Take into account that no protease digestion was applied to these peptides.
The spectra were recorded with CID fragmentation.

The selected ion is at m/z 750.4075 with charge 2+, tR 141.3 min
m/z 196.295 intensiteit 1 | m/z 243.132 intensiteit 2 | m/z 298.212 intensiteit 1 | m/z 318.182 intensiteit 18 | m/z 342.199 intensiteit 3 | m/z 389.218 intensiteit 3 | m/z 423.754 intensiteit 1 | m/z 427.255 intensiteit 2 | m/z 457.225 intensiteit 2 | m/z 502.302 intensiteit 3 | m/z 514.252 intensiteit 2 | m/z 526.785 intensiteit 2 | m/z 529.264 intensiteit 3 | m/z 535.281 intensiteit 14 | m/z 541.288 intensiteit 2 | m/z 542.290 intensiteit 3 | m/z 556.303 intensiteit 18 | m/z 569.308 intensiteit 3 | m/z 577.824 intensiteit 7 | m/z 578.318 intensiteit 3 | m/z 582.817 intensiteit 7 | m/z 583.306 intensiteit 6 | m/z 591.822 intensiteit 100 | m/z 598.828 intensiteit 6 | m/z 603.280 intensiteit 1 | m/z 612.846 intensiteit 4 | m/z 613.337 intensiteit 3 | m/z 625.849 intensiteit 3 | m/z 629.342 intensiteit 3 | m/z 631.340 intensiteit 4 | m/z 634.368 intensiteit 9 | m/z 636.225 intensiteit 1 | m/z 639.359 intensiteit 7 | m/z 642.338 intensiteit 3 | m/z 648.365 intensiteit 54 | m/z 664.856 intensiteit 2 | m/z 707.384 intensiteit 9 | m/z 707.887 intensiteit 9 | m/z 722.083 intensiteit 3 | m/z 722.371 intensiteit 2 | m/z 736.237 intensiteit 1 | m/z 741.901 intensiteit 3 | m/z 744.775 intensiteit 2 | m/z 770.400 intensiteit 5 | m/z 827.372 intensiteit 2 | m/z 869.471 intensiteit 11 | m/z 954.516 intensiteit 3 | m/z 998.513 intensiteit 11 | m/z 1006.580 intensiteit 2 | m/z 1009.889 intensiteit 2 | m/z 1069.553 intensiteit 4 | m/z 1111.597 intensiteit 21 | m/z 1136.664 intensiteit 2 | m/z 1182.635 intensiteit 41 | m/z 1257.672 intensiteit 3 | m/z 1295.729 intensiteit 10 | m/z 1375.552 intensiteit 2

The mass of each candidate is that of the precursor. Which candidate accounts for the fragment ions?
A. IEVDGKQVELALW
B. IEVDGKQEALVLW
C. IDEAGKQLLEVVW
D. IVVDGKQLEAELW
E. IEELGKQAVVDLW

A, IEVDGKQVELALW. Series b and y, matched ions: 20 for A, 14 for B, 3 for C, 6 for D and 11 for E.

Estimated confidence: 99%
Assigned peaks: 243.13 b2 | 298.21 int. LAL | 318.18 y2 | 342.20 b3 | 389.22 y3 | 427.26 int. ELAL | 457.23 b4 | 502.30 y4 | 514.25 b5 | 556.30 b10^2 | 582.82 b11-H2O^2 | 583.31 b11-NH3^2 | 591.82 b11^2 | 613.34 y5-H2O | 629.34 y11^2 | 631.34 y5 | 639.36 b12-H2O^2 | 642.34 b6 | 648.37 b12^2 | 741.90 precursor-NH3^2 | 770.40 b7 | 869.47 b8 | 998.51 b9 | 1111.60 b10 | 1182.64 b11 | 1257.67 y11 | 1295.73 b12